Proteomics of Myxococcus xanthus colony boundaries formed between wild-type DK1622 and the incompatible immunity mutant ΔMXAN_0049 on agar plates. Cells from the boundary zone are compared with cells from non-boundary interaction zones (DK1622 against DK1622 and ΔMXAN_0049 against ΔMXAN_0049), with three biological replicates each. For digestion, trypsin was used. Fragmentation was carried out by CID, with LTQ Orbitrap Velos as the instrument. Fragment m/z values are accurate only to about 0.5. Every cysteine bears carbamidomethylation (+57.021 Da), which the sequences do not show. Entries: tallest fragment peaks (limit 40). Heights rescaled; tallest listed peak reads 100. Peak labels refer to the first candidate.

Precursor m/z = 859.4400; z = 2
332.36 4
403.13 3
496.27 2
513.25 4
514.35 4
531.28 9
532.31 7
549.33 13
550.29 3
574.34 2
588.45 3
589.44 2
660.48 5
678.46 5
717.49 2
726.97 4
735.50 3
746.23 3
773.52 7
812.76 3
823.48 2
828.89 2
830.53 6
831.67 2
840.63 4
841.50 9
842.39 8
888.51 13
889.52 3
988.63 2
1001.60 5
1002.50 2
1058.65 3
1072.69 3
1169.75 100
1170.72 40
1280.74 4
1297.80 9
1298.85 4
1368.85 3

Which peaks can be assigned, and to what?
- 660.48: y5
- 773.52: y6
- 888.51: y7
- 1001.60: y8
- 1072.69: y9
- 1169.75: y10
- 1297.80: y11
- 1368.85: y12
- 735.50: y13 2+
- 549.33: b5
- 717.49: b7
- 830.53: b8
- 1058.65: b10
- 1280.74: y11-NH3
- 332.36: b3-H2O
- 531.28: b5-H2O
- 550.29: b5 isotope
- 831.67: b8 isotope
- 889.52: y7 isotope
- 1002.50: y8 isotope
- 1170.72: y10 isotope
- 1298.85: y11 isotope

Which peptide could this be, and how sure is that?
1. FTTAQPALDLQDELR	99%

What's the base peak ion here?
Peak m/z 1169.75 -> y10: the last 10 residues (PALDLQDELR), charge 1+.